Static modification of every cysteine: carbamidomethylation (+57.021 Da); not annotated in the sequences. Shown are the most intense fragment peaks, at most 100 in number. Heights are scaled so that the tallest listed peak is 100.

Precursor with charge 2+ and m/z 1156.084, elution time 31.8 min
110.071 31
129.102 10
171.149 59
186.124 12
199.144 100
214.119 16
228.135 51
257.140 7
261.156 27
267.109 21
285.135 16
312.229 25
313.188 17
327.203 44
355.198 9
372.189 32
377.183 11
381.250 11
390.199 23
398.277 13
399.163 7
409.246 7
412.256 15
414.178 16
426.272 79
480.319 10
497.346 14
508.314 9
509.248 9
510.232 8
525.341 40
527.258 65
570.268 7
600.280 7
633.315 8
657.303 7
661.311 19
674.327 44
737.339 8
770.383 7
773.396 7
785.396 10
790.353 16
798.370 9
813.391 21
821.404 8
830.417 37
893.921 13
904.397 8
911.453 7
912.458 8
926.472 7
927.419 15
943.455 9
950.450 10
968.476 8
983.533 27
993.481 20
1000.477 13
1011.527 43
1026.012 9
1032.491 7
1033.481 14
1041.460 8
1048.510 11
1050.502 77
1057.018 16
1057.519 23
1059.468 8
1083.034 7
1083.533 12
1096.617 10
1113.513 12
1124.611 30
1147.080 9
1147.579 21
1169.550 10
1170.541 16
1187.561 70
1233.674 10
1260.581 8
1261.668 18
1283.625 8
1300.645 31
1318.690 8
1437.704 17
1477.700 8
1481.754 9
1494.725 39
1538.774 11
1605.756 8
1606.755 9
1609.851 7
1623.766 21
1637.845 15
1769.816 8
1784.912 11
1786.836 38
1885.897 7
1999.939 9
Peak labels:
261.156 → y2 +NK
390.199 → y3 +E
527.258 → y4 +H
674.327 → y5 +F
773.396 → y6 +V
830.417 → y7 +G
993.481 → y8 +Y
1050.502 → y9 +G
1187.561 → y10 +H
1300.645 → y11 +L
1437.704 → y12 +H
1494.725 → y13 +G
1623.766 → y14 +E
1786.836 → y15 +Y
893.921 → y15^2+
1885.897 → y16 +V
943.455 → y16^2+
1999.939 → y17 +N
1000.477 → y17^2+
1057.018 → y18^2+ +I
199.144 → b2 +VV
312.229 → b3 +I
426.272 → b4 +N
525.341 → b5 +V
1011.527 → b9
1124.611 → b10 +L
1261.668 → b11 +H
1318.690 → b12 +G
1481.754 → b13 +Y
1538.774 → b14 +G
1637.845 → b15 +V
1784.912 → b16 +F
1026.012 → b18^2+ +HE
1083.034 → b19^2+ +N
129.102 → y1-H2O
372.189 → y3-H2O
509.248 → y4-H2O
510.232 → y4-NH3
657.303 → y5-NH3
813.391 → y7-NH3
1032.491 → y9-H2O
1033.481 → y9-NH3
1169.550 → y10-H2O
1170.541 → y10-NH3
1283.625 → y11-NH3
1477.700 → y13-NH3
1605.756 → y14-H2O
1606.755 → y14-NH3
1769.816 → y15-NH3
1048.510 → y18-NH3^2+
409.246 → b4-NH3
508.314 → b5-NH3
171.149 → a2
398.277 → a4
497.346 → a5
983.533 → a9
1096.617 → a10
1233.674 → a11
1609.851 → a15
1147.080 → p-H2O^2+
1147.579 → p-NH3^2+
186.124 → internal NV-CO
214.119 → internal NV
228.135 → internal IN
257.140 → internal FH-CO
267.109 → internal HE
285.135 → internal FH
327.203 → internal VIN
377.183 → internal NVY
414.178 → internal FHE
110.071 → immonium H
1057.519 → y18^2+ 13C
1083.533 → b19^2+ 13C
Putative peptide: VVINVYEGHLHGYGVFHENK
Est. probability: 99%
Other contenders: none
Formula: C107H155N29O29
Theoretical neutral mass: 2310.1546 Da
Bonds covered: 18 of 19
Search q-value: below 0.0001

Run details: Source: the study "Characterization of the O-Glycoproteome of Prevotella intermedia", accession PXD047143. Source species: Prevotella intermedia ATCC 25611 = DSM 20706. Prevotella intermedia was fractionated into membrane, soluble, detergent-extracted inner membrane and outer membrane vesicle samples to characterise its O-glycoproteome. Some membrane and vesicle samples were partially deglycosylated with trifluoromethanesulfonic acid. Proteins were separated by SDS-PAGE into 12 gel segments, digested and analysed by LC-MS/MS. Sample details: strain: ATCC 25611. Protease: trypsin. Instrument used: Orbitrap Fusion Lumos.